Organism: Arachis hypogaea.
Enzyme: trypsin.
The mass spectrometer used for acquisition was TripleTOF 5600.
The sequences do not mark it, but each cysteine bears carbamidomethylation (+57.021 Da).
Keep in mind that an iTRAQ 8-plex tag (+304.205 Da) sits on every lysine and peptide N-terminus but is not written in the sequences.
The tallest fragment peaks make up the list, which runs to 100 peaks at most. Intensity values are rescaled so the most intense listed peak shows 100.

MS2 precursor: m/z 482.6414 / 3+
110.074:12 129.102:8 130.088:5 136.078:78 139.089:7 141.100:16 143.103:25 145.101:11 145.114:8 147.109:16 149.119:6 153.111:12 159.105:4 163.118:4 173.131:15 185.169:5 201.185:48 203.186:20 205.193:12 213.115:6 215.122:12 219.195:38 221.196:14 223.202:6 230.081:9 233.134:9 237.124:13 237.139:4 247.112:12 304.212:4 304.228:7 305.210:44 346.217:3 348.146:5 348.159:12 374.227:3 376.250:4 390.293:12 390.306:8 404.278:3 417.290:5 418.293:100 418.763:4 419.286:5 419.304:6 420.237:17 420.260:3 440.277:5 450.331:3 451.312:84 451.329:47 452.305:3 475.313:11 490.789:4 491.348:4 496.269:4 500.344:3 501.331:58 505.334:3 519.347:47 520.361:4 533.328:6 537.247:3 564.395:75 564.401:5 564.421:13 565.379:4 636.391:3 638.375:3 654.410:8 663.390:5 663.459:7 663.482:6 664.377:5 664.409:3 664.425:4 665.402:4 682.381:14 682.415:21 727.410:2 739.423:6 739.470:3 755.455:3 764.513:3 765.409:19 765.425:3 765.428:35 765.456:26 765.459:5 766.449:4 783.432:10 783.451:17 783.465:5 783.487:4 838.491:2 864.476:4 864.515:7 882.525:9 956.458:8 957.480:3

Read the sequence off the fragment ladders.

In neutral form, the 3+ precursor at m/z 482.6414 has a mass of 1444.902 Da.

y series from the C-terminal end, starting value H2O + H+ (19.018):
y1 451.312: +432.294 = K(+304.21)
y2 564.401: +113.089 = L/I
y3 663.482: +99.081 = V
y4 764.513: +101.031 = T
Intact peptide (MH+) less the final y ion: 681.40 = an unread stretch

From the N-terminus, the b series, with one proton (1.007) as its origin:
b1 418.293: +417.286 = L/I with the terminal +304.21
b2 519.347: +101.054 = T
b3 682.415: +163.068 = Y
b4 783.451: +101.036 = T
b5 882.525: +99.074 = V
Final b -> MH+ less water: 545.37 = a gap consistent with K(+304.21) + L/I

The peptide matched here is ITYTVIK; its mass is calculated as 1444.911 Da. These steps cannot tell L from I.

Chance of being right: 0.99
Matched peaks: 451.312 y1+ | 564.401 y2+ | 663.482 y3+ | 764.513 y4+ | 418.293 b1+ | 519.347 b2+ | 682.415 b3+ | 783.451 b4+ | 882.525 b5+ | 501.331 b2-H2O+ | 664.409 b3-H2O+ | 765.456 b4-H2O+ | 864.515 b5-H2O+ | 390.306 a1+ | 491.348 a2+ | 654.410 a3+ | 755.455 a4+ | 136.078 imm. Y | 305.210 tag ion